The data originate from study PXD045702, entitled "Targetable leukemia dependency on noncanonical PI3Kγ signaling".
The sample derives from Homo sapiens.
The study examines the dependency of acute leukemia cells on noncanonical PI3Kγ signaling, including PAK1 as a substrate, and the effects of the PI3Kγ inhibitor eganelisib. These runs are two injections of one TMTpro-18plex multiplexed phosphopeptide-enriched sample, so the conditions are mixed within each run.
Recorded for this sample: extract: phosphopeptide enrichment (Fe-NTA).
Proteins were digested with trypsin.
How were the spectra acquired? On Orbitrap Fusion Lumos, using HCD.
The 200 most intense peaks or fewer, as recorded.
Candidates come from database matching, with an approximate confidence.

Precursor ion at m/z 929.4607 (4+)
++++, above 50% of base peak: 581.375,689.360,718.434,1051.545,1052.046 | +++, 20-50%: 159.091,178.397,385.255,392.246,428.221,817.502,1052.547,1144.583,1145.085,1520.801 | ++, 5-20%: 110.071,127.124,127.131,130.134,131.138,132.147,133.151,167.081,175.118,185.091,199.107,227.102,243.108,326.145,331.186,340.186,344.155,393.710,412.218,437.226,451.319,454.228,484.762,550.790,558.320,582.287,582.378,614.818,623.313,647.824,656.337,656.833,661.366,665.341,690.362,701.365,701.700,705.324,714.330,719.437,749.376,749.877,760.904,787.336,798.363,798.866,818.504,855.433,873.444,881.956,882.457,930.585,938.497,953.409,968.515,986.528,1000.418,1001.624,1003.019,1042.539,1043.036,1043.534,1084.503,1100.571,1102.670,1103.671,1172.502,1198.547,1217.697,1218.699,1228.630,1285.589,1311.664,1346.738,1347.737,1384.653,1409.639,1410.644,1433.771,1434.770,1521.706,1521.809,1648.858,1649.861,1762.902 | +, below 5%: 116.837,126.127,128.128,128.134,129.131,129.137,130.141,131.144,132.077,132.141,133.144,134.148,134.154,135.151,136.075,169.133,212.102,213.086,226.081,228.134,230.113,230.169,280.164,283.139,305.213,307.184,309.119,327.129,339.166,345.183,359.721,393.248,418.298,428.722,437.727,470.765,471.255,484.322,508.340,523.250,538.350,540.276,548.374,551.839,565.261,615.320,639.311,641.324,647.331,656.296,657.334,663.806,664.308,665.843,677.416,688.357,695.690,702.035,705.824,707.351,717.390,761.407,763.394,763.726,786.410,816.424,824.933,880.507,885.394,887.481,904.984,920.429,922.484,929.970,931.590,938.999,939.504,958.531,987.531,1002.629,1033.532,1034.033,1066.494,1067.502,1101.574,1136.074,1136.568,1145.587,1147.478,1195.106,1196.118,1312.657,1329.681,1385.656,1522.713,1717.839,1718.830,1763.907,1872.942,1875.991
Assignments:
- immonium H, 110.071
- reporter ion, 126.127
- reporter ion, 127.124
- reporter ion, 127.131
- reporter ion, 128.128
- reporter ion, 128.134
- reporter ion, 129.131
- reporter ion, 129.137
- reporter ion, 130.134
- reporter ion, 130.141
- reporter ion, 131.138
- reporter ion, 131.144
- reporter ion, 132.141
- reporter ion, 132.147
- reporter ion, 133.144
- reporter ion, 133.151
- reporter ion, 134.148
- reporter ion, 134.154
- reporter ion, 135.151
- immonium W, 159.091
- PS-H2O internal, 167.081
- y1, 175.118
- PS internal, 185.091
- PE-CO internal, 199.107
- QT-H2O internal, 212.102
- PE internal, 227.102
- LN internal, 228.134
- QT internal, 230.113
- NQ internal, 243.108
- intact tag, 305.213
- NQT-H2O internal, 326.145
- PEL internal, 340.186
- NQT internal, 344.155
- y6++, 359.721
- y3, 385.255
- b1, 392.246
- b1 iso1, 393.248
- PSLN internal, 412.218
- PELN internal, 454.228
- y4, 484.322
- PSLNQ internal, 540.276
- y10++, 551.839
- b3-H3PO4, 558.320
- y5, 581.375
- PELNQ internal, 582.287
- y5 iso1, 582.378
- PSLNQT internal, 641.324
- b3, 656.296
- b4-H3PO4, 689.360
- b4-H3PO4 iso1, 690.362
- y19+++, 701.365
- y19+++ iso1, 701.700
- y19+++ iso2, 702.035
- y13++, 717.390
- y6, 718.434
- y6 iso1, 719.437
- y14++, 760.904
- y14++ iso1, 761.407
- y20+++, 763.394
- y20+++ iso1, 763.726
- b5-H3PO4, 786.410
- b4, 787.336
- y15-NH3++, 816.424
- y7, 817.502
- y7 iso1, 818.504
- y15++, 824.933
- b6-H3PO4, 873.444
- y16++, 881.956
- y16++ iso1, 882.457
- y17++, 938.497
- y17++ iso1, 938.999
- y17++ iso2, 939.504
- b6-H2O, 953.409
- b7-H3PO4, 986.528
- b7-H3PO4 iso1, 987.531
- y9, 1001.624
- y9 iso1, 1002.629
- y18++, 1003.019
- y19-H2O++, 1042.539
- y19-NH3++, 1043.036
- y19-NH3++ iso1, 1043.534
- y19++, 1051.545
- y19++ iso1, 1052.046
- y19++ iso2, 1052.547
- b7-H2O, 1066.494
- b7-H2O iso1, 1067.502
- b7, 1084.503
- b8-H3PO4, 1100.571
- b8-H3PO4 iso1, 1101.574
- y10, 1102.670
- y10 iso1, 1103.671
- y20-NH3++, 1136.074
- y20-NH3++ iso1, 1136.568
- y20++, 1144.583
- y20++ iso1, 1145.085
- y20++ iso2, 1145.587
- y21++, 1195.106
- b8, 1198.547
- y11, 1217.697
- y11 iso1, 1218.699
- b9-H3PO4, 1228.630
- b10-H3PO4, 1329.681
- y12, 1346.738
- y12 iso1, 1347.737
- b10-H2O, 1409.639
- b10-H2O iso1, 1410.644
- y13, 1433.771
- y13 iso1, 1434.770
- y14, 1520.801
- y14 iso1, 1521.809
- y15, 1648.858
- y15 iso1, 1649.861
- y16, 1762.902
- y16 iso1, 1763.907
- y17, 1875.991
Sequence: [+304.2071]-SPS[+79.9663]MPSLNQTWPELNQSSEDTAIVHPVPIR
Match confidence: probable, 95%
Other candidates: [+304.2071]-S[+79.9663]PSMPSLNQTWPELNQSSEDTAIVHPVPIR, unlikely, 5%
Positional isomers that this scan does not fully resolve.
Calculated monoisotopic mass: 3713.8085 Da
Matched intensity: 72%
Backbone bonds with an ion: 24 of 29
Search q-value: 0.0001
Source protein: Isoform 2 of RalBP1-associated Eps domain-containing protein 1 (REPS1, Q96D71-2)
Organism: Homo sapiens
Measured neutral mass: 3713.814 Da